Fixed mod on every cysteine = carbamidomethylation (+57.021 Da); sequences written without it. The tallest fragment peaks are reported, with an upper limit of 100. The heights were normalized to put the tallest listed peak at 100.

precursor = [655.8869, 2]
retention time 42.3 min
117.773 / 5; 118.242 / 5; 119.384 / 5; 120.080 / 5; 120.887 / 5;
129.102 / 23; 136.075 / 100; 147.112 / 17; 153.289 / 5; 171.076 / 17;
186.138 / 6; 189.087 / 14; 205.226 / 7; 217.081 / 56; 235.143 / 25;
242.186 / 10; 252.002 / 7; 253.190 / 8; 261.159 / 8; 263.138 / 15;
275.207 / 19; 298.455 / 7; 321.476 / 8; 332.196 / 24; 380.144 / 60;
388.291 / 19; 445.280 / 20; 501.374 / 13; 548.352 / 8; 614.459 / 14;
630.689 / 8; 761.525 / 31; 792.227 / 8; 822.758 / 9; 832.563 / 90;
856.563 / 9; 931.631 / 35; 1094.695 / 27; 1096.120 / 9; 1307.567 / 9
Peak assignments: 147.112 is y1+, 275.207 is y2+, 388.291 is y3+, 501.374 is y4+, 614.459 is y5+, 761.525 is y6+, 832.563 is y7+, 931.631 is y8+, 1094.695 is y9+, 217.081 is b2+, 380.144 is b3+, 129.102 is y1-H2O+, 189.087 is a2+, 235.143 is internal YV-CO, 242.186 is internal LK, 261.159 is internal FL, 263.138 is internal YV, 332.196 is internal AFL, 445.280 is internal AFLI, 120.080 is immonium F, 136.075 is immonium Y
Assignment: TDYVAFLILKK [99%]
Precursor error: -4.1 ppm | Bond coverage: 9 of 10 | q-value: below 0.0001 | Source protein: L-aspartate oxidase (Fjoh_4056, A5FCK2) | Organism: Flavobacterium johnsoniae

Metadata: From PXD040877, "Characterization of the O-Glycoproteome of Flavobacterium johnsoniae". The biological material was derived from Flavobacterium johnsoniae UW101. Sample conditions: strain: UW101; extract: SDS-PAGE gel bands, trypsin digest. Cleavage enzyme: trypsin. MS/MS acquired on Orbitrap Fusion Lumos.